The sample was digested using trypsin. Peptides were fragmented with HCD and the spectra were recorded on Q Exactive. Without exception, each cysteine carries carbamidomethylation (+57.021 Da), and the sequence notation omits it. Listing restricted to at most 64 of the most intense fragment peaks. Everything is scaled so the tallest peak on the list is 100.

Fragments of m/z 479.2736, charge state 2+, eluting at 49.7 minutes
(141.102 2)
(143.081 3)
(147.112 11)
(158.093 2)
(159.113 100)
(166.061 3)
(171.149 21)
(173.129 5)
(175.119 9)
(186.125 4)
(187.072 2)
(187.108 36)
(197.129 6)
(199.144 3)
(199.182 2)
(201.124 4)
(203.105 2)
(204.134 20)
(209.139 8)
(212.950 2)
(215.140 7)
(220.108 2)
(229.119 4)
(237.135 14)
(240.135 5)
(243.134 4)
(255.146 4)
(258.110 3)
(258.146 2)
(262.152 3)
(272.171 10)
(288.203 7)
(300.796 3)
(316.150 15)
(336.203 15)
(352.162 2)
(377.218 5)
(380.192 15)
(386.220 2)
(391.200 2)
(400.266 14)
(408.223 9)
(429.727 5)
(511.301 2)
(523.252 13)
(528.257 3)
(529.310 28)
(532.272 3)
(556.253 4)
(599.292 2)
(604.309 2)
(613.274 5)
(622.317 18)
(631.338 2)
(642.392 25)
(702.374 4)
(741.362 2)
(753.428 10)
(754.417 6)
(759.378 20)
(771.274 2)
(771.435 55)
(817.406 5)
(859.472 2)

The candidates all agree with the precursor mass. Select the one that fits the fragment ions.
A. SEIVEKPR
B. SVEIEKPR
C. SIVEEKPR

B, SVEIEKPR. The number of matched b and y ions is 4 for A, 9 for B and 5 for C.

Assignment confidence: very high, 99%
Ions assigned:
y1: 175.119
y2: 272.171
y3: 400.266
y4: 529.310
y5: 642.392
y6: 771.435
y6^2: 386.220
b2: 187.108
b3: 316.150
y1-NH3: 158.093
y2-NH3: 255.146
y4-H2O: 511.301
y6-H2O: 753.428
y6-H2O^2: 377.218
a2: 159.113
int(VE-CO): 201.124
int(EI-CO): 215.140
int(VE): 229.119
int(EK-H2O): 240.135
int(EI): 243.134
int(EK): 258.146